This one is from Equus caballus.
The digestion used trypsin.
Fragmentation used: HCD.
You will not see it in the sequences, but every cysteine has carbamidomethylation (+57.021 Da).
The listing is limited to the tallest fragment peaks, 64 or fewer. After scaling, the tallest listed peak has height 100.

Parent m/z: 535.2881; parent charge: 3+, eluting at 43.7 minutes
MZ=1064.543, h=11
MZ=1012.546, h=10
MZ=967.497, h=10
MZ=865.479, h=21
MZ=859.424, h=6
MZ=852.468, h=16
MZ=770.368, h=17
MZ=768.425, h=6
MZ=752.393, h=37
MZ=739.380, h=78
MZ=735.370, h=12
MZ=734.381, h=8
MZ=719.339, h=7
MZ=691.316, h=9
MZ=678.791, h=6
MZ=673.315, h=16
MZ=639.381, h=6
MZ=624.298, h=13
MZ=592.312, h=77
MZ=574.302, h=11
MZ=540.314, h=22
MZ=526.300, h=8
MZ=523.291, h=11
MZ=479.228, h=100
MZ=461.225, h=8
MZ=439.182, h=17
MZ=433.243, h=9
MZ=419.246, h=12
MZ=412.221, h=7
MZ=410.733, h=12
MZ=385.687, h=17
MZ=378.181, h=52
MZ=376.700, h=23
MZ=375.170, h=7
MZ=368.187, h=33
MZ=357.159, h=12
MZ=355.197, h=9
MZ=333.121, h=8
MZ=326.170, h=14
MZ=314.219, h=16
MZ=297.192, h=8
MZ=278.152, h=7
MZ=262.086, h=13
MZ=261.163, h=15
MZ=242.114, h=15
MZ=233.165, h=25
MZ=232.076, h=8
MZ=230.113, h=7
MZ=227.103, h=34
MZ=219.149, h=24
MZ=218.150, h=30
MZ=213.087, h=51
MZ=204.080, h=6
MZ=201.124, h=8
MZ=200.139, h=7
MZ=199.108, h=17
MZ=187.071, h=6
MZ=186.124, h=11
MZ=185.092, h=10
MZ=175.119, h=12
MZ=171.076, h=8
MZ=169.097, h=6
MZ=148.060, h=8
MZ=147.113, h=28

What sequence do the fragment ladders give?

The precursor is at m/z 535.2881, its charge is 3+, and its neutral mass is 1602.842 Da.

y series | from C-terminus | start H2O + H+ (19.018):
y1 147.113: +128.095 = K
y2 218.150: +71.037 = A
y3 378.181: +160.031 = C(+57.02)
y4 479.228: +101.047 = T
y5 592.312: +113.084 = L/I
y6 739.380: +147.068 = F
y7 852.468: +113.088 = L/I
y8 967.497: +115.029 = D
y9 1064.543: +97.046 = P
From the last y ion to the intact peptide (MH+): 539.31 = an open gap

Beginning at a proton (1.007), read the b ions from the N-terminus:
b2 186.124: +185.117 = a gap that could be G + K
b3 314.219: +128.095 = K
b5 540.314: +226.095 = a gap that could be E + P
b7 752.393: +212.079 = a gap that could be D + P
b8 865.479: +113.086 = L/I
b9 1012.546: +147.067 = F

Together the steps give <gap 185.117>K<gap 226.095>PDLFLTCAK, with each open stretch written as its mass. Read L as L or I.

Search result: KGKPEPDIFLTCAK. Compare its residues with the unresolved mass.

185.117 Da is KG, whose residues add up to 185.116.
226.095 Da is PE, whose residues add up to 226.095.
Calculated mass 1602.844 Da; observed 1602.842 Da.

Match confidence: 99%
Peak annotations: 147.113 y1; 169.097 b2-NH3; 185.092 int PD-CO; 186.124 b2; 199.108 int PE-CO; 200.139 y2-H2O; 201.124 y2-NH3; 204.080 int CA-CO; 213.087 int PD; 218.150 y2; 227.103 int PE; 232.076 int CA; 262.086 int TC; 297.192 b3-NH3; 314.219 b3; 326.170 int PDI; 333.121 int TCA; 355.197 int KPE; 357.159 int LTC-H2O; 368.187 b7-NH3 2+; 375.170 int LTC; 376.700 b7 2+; 378.181 y3; 412.221 int GKPE; 433.243 b8 2+; 439.182 int PEPD; 479.228 y4; 523.291 b5-NH3; 540.314 b5; 574.302 y5-H2O; 592.312 y5; 734.381 b7-H2O; 735.370 b7-NH3; 739.380 y6; 752.393 b7; 852.468 y7; 865.479 b8; 967.497 y8; 1012.546 b9; 1064.543 y9